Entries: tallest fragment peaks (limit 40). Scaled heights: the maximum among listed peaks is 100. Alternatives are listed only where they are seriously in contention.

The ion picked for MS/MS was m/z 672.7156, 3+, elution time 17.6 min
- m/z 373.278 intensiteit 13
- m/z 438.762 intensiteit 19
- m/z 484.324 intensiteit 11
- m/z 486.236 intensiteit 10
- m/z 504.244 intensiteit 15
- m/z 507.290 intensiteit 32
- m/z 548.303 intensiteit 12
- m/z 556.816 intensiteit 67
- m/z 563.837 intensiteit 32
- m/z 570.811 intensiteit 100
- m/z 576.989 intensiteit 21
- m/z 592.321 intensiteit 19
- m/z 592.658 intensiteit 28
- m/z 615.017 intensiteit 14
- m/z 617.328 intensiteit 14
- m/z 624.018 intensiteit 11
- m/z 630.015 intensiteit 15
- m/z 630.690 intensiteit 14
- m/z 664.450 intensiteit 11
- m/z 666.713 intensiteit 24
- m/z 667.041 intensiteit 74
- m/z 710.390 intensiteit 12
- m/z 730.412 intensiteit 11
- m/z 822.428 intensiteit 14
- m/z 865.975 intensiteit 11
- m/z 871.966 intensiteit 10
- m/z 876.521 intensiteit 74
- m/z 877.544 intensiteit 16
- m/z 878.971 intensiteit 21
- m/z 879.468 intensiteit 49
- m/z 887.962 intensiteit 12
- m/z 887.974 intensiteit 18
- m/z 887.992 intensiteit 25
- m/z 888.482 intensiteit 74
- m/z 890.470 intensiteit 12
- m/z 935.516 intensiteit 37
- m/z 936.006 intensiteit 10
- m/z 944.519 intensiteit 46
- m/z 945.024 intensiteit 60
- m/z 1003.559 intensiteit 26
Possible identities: {"KLGGKNYELHPDKYILK": 0.99}
PTMs: none; Calculated mass: 2015.1204 Da; Intensity explained: 71%; Bonds covered: 9 of 16; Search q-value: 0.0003; Order not fixed by the main ion series: G3-K5, N6-E8, P11-Y14
Identified fragments:
373.28: y3
438.76: y7^2
484.32: b5
504.24: int(PDKY)
507.29: y8^2
563.84: y9^2
570.81: b10^2
592.32: y15^3
592.66: y15^3 13C
617.33: int(PDKYI)
630.02: y16^3
666.71: precursor-H2O^3
667.04: precursor-NH3^3
730.41: int(PDKYIL)
822.43: b14^2
876.52: y7
878.97: b15^2
879.47: y15-NH3^2
887.97: y15^2
890.47: b8
935.52: b16^2
936.01: y16-NH3^2
944.52: y16^2
945.02: y16^2 13C
1003.56: b9

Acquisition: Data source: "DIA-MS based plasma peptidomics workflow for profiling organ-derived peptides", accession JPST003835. The specimen is from Mus musculus. Conditions of this sample: material: muscle; extract: endogenous peptide extract. Digestion protocol: none (no protease). Recorded on timsTOF HT.